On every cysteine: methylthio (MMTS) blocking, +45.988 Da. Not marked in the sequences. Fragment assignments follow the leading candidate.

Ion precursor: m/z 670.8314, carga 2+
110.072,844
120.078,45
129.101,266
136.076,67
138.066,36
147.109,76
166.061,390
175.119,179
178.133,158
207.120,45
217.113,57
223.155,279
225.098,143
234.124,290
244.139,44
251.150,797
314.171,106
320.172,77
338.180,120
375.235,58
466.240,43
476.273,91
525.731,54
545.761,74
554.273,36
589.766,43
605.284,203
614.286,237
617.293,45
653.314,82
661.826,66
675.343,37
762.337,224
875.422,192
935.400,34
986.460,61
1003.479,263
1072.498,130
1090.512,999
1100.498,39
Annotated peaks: 110.072 imm H; 175.119 y1; 223.155 a2; 225.098 HS internal; 251.150 b2; 320.172 b3-H2O; 338.180 b3; 375.235 y3; 466.240 b4; 545.761 y9 2+; 605.284 y10-H2O 2+; 614.286 y10 2+; 661.826 prec-H2O 2+; 762.337 y6; 875.422 y7; 986.460 y8-NH3; 1003.479 y8; 1072.498 y9-H2O; 1090.512 y9
Top hit: LHSQLCHTSLR
Posterior probability: 0.99
Alternatives: none found
Calculated mass: 1339.6489 Da
Mass error: -0.5 ppm
Backbone bonds with an ion: 7 of 10
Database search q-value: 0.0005
Residues the ladder does not order: C6-T8, S9-L10

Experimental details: The sample is from Campylobacter jejuni subsp. jejuni 81116. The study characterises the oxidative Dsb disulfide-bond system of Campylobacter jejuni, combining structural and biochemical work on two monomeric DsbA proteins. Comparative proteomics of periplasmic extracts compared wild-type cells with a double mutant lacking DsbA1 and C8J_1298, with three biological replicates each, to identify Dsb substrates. Sample conditions: strain: 81116; genome: CP000814; material: cells; extract: periplasmic proteins (osmotic shock, TCA precipitation); medium: BHI with 5% fetal bovine serum; time: 16-18 h; setting: microaerobic, 37 °C. Proteolytic enzyme: trypsin. Measurements were performed with Q Exactive as the instrument.